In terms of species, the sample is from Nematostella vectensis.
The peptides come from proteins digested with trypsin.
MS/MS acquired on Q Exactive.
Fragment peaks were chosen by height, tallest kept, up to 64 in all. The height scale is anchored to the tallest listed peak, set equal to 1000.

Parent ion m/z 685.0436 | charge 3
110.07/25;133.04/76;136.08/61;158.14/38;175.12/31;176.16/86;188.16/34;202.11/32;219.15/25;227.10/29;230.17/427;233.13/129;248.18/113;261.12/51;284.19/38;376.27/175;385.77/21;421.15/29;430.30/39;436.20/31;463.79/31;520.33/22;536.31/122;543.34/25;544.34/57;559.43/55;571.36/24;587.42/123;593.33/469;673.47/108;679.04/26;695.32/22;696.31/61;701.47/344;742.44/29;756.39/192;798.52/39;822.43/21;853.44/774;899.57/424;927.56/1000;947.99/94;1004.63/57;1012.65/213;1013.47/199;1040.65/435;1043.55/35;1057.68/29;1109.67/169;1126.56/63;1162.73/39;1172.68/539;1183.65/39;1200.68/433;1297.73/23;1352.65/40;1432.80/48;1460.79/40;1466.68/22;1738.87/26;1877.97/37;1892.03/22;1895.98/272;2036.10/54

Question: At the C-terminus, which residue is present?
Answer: Lysine (K)

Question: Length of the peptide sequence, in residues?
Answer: A total of 11 residues.

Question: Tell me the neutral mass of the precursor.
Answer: Subtract 1.00728 from the m/z and multiply the result by 3: 2052.109 Da.

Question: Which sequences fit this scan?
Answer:
#1 (tmt)-K(tmt)NPELC(cam)PYGC(cam)K(tmt) [99%]

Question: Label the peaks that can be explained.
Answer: {"133.04": "C(cam) immonium", "136.08": "Y immonium", "227.10": "internal PE", "230.17": "intact tag", "233.13": "internal PY-CO", "261.12": "internal PY", "376.27": "y1", "421.15": "internal C(cam)PY", "536.31": "y2", "559.43": "a1", "587.42": "b1", "593.33": "y3", "673.47": "a2", "679.04": "p-H2O^3+", "701.47": "b2", "756.39": "y4", "798.52": "b3", "853.44": "y5", "899.57": "a4", "927.56": "b4", "1012.65": "a5", "1013.47": "y6", "1040.65": "b5", "1126.56": "y7", "1172.68": "a6", "1183.65": "b6-NH3", "1200.68": "b6", "1297.73": "b7", "1352.65": "y9", "1432.80": "a8", "1460.79": "b8"}

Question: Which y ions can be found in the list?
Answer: y1, y2, y3, y4, y5, y6, y7 and y9.